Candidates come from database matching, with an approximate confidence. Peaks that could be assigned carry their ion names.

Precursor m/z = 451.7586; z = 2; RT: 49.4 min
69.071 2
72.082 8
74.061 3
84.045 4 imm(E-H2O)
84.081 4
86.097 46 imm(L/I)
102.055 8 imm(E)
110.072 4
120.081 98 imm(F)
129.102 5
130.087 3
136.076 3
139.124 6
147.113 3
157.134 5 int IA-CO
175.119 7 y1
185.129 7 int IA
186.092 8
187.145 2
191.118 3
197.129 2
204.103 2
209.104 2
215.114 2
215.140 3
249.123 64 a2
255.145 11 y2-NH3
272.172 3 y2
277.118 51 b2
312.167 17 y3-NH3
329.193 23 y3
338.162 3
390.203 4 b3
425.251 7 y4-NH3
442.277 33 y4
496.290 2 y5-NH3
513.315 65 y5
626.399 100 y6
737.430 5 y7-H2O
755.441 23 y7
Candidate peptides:
  FEIALGPR | confident, 99%
Modifications: none | Formula: C42H67N11O11 | Precursor error: +0.5 ppm | Intensity explained: 90% | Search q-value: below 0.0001 | From protein: GAF domain-containing protein (FUT82_07225, A0A0B7GTQ0) | Measured neutral mass: 901.503 Da | Residues the ladder does not order: none

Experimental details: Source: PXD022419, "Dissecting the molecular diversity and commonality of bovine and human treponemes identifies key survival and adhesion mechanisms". Experimental condition: organism: Treponema phagedenis; material: cell pellet. The protein sample was treated with trypsin for digestion. These spectra were measured on Q Exactive.